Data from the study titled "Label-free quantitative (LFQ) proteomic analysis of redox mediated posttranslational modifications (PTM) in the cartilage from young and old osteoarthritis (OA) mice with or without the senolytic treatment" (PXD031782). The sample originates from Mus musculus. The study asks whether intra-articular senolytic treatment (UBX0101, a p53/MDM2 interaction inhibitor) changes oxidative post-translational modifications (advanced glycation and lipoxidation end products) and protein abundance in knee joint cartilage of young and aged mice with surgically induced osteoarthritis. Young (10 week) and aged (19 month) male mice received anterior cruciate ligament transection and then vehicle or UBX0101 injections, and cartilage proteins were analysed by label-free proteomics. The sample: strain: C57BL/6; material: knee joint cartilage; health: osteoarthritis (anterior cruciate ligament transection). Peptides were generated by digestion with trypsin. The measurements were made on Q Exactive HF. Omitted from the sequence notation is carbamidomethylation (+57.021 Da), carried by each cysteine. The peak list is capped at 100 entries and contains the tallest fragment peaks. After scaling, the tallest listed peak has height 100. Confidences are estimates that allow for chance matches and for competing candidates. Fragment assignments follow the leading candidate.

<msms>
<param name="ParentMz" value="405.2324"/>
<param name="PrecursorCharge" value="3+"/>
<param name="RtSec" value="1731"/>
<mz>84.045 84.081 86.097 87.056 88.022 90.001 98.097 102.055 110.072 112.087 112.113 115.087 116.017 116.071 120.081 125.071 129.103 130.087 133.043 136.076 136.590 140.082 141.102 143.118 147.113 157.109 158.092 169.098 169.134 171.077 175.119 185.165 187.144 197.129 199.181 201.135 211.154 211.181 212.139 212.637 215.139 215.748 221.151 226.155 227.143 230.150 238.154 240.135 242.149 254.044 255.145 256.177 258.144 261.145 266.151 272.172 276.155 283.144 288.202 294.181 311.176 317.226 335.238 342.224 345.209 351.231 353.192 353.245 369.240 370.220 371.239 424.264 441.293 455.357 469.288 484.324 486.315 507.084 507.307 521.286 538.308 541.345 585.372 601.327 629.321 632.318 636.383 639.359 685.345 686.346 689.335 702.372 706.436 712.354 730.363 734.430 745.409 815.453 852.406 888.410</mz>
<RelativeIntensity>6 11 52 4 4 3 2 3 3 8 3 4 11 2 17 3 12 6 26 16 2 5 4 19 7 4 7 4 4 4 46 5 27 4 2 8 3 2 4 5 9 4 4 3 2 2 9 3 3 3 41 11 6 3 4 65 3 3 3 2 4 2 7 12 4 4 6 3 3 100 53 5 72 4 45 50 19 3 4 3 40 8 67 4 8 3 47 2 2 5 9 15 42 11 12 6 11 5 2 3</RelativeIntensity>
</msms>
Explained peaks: 86.097 [immonium L/I], 87.056 [immonium N], 112.087 [immonium R-NH3], 120.081 [b(2)-NH3²⁺], 133.043 [immonium C(cam)], 136.590 [y(2)²⁺], 157.109 [y(1)-H2O], 158.092 [y(1)-NH3], 169.134 [int. VP-CO], 175.119 [y(1)], 187.144 [int. TL-CO], 197.129 [int. VP], 215.139 [int. TL], 255.145 [y(2)-NH3], 256.177 [b(2)], 272.172 [y(2)], 342.224 [a(3)], 353.192 [b(3)-NH3], 370.220 [b(3)], 371.239 [y(3)], 441.293 [a(4)], 469.288 [b(4)], 484.324 [y(4)], 585.372 [y(5)], 601.327 [a(5)], 629.321 [b(5)], 702.372 [a(6)], 712.354 [b(6)-H2O], 730.363 [b(6)], 745.409 [y(6)]
Match: RVNVCTLVPR
Conf.: firm
Molecular formula: C51H92N18O14S
Theoretical neutral mass: 1212.6761 Da
Backbone bonds with an ion: 8 of 9
Precursor neutral mass: 1212.675 Da